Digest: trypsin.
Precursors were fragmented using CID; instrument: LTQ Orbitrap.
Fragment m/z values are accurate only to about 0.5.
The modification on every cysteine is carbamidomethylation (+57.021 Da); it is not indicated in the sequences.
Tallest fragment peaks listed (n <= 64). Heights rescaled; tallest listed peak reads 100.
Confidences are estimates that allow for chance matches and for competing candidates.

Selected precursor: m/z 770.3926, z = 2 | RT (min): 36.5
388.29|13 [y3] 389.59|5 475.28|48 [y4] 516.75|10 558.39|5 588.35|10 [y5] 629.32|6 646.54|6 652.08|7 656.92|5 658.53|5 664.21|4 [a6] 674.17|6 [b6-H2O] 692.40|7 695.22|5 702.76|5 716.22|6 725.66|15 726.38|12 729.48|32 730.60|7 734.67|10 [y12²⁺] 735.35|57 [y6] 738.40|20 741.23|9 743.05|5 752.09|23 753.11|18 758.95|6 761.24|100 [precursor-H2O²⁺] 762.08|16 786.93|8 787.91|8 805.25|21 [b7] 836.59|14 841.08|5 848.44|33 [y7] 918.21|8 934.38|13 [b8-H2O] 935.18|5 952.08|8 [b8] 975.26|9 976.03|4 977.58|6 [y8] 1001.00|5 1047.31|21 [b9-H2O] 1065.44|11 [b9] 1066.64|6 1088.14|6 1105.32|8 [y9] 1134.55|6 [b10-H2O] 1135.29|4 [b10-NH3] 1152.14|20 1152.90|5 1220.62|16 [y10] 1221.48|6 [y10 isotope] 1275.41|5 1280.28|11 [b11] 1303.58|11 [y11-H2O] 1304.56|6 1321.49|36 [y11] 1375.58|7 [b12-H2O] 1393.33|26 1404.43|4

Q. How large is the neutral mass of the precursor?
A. 1538.771 Da. Working: subtract the proton mass 1.00728 from the m/z, then multiply by 2.

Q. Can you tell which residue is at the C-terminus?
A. Residue: lysine (K).

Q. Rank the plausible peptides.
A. {"AM[Oxidation]TS[Formyl]QEIFLSQIK": "highly likely, 85%"}

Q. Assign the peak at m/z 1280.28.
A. m/z 1280.28, ion b11, the first 11 residues (AMTSQEIFLSQ), charge 1+.

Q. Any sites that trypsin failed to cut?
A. No.